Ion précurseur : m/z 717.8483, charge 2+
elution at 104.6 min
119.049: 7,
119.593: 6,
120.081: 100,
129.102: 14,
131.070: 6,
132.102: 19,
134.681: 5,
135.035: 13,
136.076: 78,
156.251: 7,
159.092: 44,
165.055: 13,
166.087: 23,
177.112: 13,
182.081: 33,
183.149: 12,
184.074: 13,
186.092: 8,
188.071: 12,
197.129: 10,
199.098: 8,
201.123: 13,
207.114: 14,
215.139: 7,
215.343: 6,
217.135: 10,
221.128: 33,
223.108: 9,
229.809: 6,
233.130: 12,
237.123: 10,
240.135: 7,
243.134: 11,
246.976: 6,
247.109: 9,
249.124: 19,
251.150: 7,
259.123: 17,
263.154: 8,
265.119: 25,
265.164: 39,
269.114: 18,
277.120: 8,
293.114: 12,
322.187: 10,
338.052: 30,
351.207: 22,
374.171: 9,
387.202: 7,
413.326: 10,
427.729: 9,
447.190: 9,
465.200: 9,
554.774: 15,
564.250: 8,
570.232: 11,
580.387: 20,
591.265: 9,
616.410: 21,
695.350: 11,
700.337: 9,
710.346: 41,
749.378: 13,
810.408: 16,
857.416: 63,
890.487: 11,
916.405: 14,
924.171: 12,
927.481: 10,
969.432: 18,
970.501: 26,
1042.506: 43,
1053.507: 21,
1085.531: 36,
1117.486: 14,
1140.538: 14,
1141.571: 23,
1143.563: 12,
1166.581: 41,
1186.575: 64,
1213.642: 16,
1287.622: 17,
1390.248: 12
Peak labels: y1 +Y at 182.081, y2 +S at 269.114, y6 at 710.346, y7 +F at 857.416, y8 +L at 970.501, y9 +D at 1085.531, y10 +T at 1186.575, y11 +T at 1287.622, b2 +FT at 249.124, b4 +TD at 465.200, b9 at 1053.507, b10 +L at 1166.581, b4-H2O at 447.190, a2 at 221.128, internal LS at 201.123, imm. F at 120.081, imm. Y at 136.076
Best hit: FTTDLFGRDLSY
Confidence: 99%
PTMs: none | Calculated monoisotopic mass: 1433.6827 Da | Precursor mass error: -0.5 ppm | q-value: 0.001 | Protein match: Heterogeneous nuclear ribonucleoprotein F (HNRNPF, P52597) | Order not shown by the fragments: G7-D9

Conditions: Organism: Homo sapiens. The sample: material: primary tumor tissue (large intestine); clinical group: colorectal adenocarcinoma; extract: HLA class I peptides (W6/32 immunoprecipitation). Measurement was carried out with no protease digestion. These spectra were measured on Orbitrap Ascend.